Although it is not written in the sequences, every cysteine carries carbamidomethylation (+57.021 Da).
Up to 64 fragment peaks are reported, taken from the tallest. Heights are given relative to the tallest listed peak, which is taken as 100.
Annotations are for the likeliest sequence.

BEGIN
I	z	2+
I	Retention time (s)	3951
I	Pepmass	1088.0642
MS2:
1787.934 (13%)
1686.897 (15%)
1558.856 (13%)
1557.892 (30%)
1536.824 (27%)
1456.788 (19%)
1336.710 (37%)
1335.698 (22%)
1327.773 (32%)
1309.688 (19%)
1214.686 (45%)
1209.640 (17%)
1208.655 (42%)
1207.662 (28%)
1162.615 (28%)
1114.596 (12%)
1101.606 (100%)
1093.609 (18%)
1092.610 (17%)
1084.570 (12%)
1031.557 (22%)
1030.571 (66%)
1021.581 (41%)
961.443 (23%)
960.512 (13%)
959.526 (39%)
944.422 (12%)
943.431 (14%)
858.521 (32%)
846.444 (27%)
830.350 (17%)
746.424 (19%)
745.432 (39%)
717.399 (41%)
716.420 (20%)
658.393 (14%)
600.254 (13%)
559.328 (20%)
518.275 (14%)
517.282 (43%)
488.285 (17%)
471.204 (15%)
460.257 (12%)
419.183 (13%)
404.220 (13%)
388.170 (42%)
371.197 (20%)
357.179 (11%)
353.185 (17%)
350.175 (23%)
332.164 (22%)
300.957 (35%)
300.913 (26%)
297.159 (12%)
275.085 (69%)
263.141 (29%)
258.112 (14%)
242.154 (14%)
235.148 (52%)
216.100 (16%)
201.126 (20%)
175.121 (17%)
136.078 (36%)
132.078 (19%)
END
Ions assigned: 460.257 [y4], 517.282 [y5 +G], 717.399 [y7 +SL], 846.444 [y8 +E], 959.526 [y9 +L], 1030.571 [y10 +A], 1101.606 [y11 +A], 1214.686 [y12 +I], 1327.773 [y13 +L], 1686.897 [y16 +ETE], 275.085 [b2 +NC], 388.170 [b3 +L], 961.443 [b8], 201.126 [y2-NH3], 1084.570 [y11-NH3], 471.204 [b4-H2O], 600.254 [b5-H2O], 830.350 [b7-H2O], 943.431 [b8-H2O], 944.422 [b8-NH3]
Peptide matches:
- NCLTETELIAALESLGNQAK	0.99
Matched intensity: 40%; Backbone bonds with an ion: 12 of 19; Protein match: Replication restart protein PriA (priA, A0A2X0SGI7); Position in protein: 181-200; Measured neutral mass: 2174.114 Da

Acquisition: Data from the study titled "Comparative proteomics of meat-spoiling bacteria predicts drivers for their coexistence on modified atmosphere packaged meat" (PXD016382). Experimental condition: material: bacterial cells; medium: meat simulation medium; time: exponential growth phase. The digest was prepared with trypsin. Fragmentation was carried out by HCD, with Q Exactive HF-X as the instrument.